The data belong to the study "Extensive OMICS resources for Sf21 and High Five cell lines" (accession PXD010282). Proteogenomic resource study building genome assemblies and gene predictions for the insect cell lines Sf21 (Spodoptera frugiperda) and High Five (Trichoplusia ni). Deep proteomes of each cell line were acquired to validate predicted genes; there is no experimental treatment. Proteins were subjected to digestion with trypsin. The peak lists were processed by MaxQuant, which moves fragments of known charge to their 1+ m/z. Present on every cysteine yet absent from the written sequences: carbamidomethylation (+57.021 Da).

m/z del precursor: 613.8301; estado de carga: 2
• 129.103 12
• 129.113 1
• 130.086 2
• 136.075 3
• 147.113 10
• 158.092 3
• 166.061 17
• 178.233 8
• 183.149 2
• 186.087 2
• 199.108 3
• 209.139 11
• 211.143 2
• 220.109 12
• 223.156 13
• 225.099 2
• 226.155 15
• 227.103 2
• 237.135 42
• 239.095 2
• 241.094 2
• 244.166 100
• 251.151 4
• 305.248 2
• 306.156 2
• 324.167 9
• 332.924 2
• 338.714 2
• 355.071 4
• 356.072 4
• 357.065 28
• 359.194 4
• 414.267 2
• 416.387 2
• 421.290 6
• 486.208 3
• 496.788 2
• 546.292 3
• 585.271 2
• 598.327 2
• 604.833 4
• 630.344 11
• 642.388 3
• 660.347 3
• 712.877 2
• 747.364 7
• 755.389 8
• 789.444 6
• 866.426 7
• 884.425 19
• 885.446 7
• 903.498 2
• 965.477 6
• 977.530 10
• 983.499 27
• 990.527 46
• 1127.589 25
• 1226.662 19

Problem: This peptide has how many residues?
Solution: Number of residues: 11.

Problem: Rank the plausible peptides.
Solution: VHSNFGLIDPK
Match confidence: 99%

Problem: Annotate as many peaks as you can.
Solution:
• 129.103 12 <y1-H2O>
• 129.113 1 <?>
• 130.086 2 <y1-NH3>
• 136.075 3 <?>
• 147.113 10 <y1>
• 158.092 3 <?>
• 166.061 17 <?>
• 178.233 8 <?>
• 183.149 2 <?>
• 186.087 2 <?>
• 199.108 3 <?>
• 209.139 11 <a2>
• 211.143 2 <?>
• 220.109 12 <?>
• 223.156 13 <?>
• 225.099 2 <HS internal>
• 226.155 15 <y2-H2O>
• 227.103 2 <?>
• 237.135 42 <b2>
• 239.095 2 <?>
• 241.094 2 <?>
• 244.166 100 <y2>
• 251.151 4 <?>
• 305.248 2 <?>
• 306.156 2 <b3-H2O>
• 324.167 9 <b3>
• 332.924 2 <?>
• 338.714 2 <?>
• 355.071 4 <?>
• 356.072 4 <?>
• 357.065 28 <?>
• 359.194 4 <y3>
• 414.267 2 <?>
• 416.387 2 <?>
• 421.290 6 <?>
• 486.208 3 <HSNF internal>
• 496.788 2 <?>
• 546.292 3 <?>
• 585.271 2 <b5>
• 598.327 2 <?>
• 604.833 4 <prec-H2O(2+)>
• 630.344 11 <?>
• 642.388 3 <y6>
• 660.347 3 <?>
• 712.877 2 <?>
• 747.364 7 <?>
• 755.389 8 <b7>
• 789.444 6 <y7>
• 866.426 7 <?>
• 884.425 19 <?>
• 885.446 7 <?>
• 903.498 2 <y8>
• 965.477 6 <b9-H2O>
• 977.530 10 <?>
• 983.499 27 <b9>
• 990.527 46 <y9>
• 1127.589 25 <y10>
• 1226.662 19 <prec>

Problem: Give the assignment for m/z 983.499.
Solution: Peak at m/z 983.499, assigned b9: the first 9 residues (VHSNFGLID), charge 1+.

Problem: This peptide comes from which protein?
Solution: Protein 4.1 homolog isoform X1 (LOC113494423, A0A7E5VJS5, Trichoplusia ni), residues 1259 to 1269.

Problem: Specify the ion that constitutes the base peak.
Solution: m/z 244.166 is due to y2, that is, the last 2 residues (PK), charge 1+.

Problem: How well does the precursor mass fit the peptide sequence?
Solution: We calculate m/z 613.8300, so the error is +0.1 ppm.